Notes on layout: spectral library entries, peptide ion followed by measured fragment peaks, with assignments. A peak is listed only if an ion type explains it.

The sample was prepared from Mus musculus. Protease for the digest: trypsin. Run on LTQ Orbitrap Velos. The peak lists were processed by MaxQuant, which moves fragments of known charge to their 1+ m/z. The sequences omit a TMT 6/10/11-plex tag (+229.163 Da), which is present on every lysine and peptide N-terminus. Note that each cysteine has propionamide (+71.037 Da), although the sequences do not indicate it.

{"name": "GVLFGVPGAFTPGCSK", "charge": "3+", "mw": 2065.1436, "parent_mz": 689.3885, "x": [120.083, 155.084, 226.123, 230.174, 373.192, 376.280, 386.267, 437.742, 445.306, 463.316, 474.243, 499.353, 575.310, 637.367, 646.424, 694.386, 703.447, 773.430, 774.522, 791.442, 802.516, 892.490, 956.599, 1021.551, 1027.629, 1174.696, 1246.665, 1264.673, 1275.749], "I": [14, 10, 19, 8, 5, 4, 3, 2, 2, 10, 2, 7, 1, 9, 10, 20, 42, 2, 23, 100, 77, 14, 4, 3, 13, 9, 14, 1, 14], "label": ["imm F", "int(PG)", "int(PGA)", "intact tag", "int(PGAF)", "y1", "b2", "y6-H2O(2+)", "y2-H2O", "y2", "int(PGAFT)", "b3", "y9-H2O(2+)", "y3", "b4", "y4", "b5", "y5-H2O", "a6", "y5", "b6", "y6", "b8", "y7-H2O", "b9", "b10", "y10-H2O", "y10", "b11"]}
Reliability: 99%

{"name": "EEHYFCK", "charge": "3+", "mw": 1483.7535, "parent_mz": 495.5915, "x": [110.072, 120.081, 136.076, 230.172, 283.146, 311.141, 349.200, 359.213, 376.277, 430.733, 468.225, 488.258, 550.324, 597.321, 625.317, 697.395, 788.384, 860.457, 1484.767], "I": [21, 9, 70, 5, 9, 3, 5, 4, 16, 2, 5, 29, 62, 24, 100, 57, 19, 14, 27], "label": ["imm H", "imm F", "imm Y", "intact tag", "int(YF-CO)", "int(YF)", "y3(2+)", "b1", "y1", "y4(2+)", "b5(2+)", "b2", "y2", "a3", "b3", "y3", "b4", "y4", "parent"]}
Reliability: 99%